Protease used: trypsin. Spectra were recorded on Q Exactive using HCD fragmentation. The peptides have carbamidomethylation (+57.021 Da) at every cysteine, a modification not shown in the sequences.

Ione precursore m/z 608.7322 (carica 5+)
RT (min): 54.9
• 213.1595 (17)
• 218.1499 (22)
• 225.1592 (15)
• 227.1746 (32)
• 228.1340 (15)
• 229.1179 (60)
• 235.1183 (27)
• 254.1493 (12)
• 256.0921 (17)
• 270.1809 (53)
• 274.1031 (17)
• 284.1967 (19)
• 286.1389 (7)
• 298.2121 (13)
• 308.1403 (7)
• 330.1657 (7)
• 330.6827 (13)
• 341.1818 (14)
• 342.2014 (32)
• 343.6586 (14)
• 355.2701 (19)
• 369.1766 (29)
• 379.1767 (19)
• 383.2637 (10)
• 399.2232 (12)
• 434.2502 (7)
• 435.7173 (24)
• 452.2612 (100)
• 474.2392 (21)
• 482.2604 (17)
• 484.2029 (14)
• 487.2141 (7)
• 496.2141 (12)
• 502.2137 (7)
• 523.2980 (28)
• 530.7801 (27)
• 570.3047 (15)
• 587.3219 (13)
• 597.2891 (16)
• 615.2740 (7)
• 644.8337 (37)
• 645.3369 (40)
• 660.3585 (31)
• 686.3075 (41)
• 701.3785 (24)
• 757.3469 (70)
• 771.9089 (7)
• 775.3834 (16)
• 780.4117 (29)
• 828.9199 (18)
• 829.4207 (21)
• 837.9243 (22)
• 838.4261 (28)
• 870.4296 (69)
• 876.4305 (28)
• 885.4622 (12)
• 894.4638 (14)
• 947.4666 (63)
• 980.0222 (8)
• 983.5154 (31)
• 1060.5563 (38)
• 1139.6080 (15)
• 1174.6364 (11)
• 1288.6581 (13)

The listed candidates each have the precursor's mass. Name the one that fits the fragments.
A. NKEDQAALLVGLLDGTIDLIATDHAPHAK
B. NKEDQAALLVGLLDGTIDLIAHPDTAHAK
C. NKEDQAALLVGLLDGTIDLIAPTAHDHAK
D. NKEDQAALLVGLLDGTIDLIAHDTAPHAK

A: NKEDQAALLVGLLDGTIDLIATDHAPHAK.

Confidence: 99%
Labelled peaks:
int(LV): 213.1595
y2: 218.1499
int(LL): 227.1746
int(LD): 229.1179
int(PH): 235.1183
int(DGT-H2O): 256.0921
int(LVG): 270.1809
int(DGT): 274.1031
int(GLL): 284.1967
int(LDG): 286.1389
int(ALL): 298.2121
b5++: 308.1403
int(TID): 330.1657
y6++: 330.6827
int(LLD): 342.2014
b6++: 343.6586
b7++: 379.1767
int(LLVG): 383.2637
int(GLLD): 399.2232
y4-H2O: 434.2502
b8++: 435.7173
y4: 452.2612
y9++: 474.2392
b4: 487.2141
y5: 523.2980
y10++: 530.7801
b11++: 570.3047
y11++: 587.3219
b5: 615.2740
y12++: 644.8337
y12++ isotope: 645.3369
y6: 660.3585
b6: 686.3075
y13++: 701.3785
b7: 757.3469
y7: 775.3834
y15++: 780.4117
y16-H2O++: 828.9199
y16-H2O++ isotope: 829.4207
y16++: 837.9243
y16++ isotope: 838.4261
b8: 870.4296
y8: 876.4305
y17-H2O++: 885.4622
y17++: 894.4638
y9: 947.4666
b9: 983.5154
y10: 1060.5563
b11: 1139.6080
y12: 1288.6581